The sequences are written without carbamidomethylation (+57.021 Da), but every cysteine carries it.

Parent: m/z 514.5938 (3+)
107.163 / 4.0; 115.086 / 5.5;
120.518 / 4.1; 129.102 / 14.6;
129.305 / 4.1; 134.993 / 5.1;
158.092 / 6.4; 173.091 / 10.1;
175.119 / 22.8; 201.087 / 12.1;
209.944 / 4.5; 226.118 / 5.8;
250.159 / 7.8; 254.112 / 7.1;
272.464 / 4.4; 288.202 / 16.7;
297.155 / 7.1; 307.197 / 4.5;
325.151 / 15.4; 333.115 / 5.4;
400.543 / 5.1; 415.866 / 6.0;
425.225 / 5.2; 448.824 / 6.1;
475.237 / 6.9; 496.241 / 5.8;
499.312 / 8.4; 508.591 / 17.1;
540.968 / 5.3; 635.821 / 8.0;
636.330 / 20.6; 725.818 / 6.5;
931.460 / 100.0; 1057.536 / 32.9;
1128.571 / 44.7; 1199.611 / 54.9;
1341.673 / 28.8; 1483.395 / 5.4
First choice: EAAAAAGEKEDAPRR
Conf.: very high
Mods: none
Elemental formula: C62H104N22O24
Precursor mass error: +0.1 ppm
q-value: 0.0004
Measured neutral mass: 1540.760 Da
Stretches of unproven order: E1-A2, G7-D11, A12-R14
Interpreted peaks:
158.092,y1-17
173.091,a2
175.119,y1
201.087,b2
250.159,y4^2
254.112,b3-18
325.151,b4-18
499.312,y4
508.591,precursor-18^3
635.821,y12^2
1057.536,y9
1128.571,y10
1199.611,y11
1341.673,y13

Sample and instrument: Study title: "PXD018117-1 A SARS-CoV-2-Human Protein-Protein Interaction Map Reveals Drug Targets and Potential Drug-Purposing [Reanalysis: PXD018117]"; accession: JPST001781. enzyme=trypsin. Data acquired on Q Exactive Plus.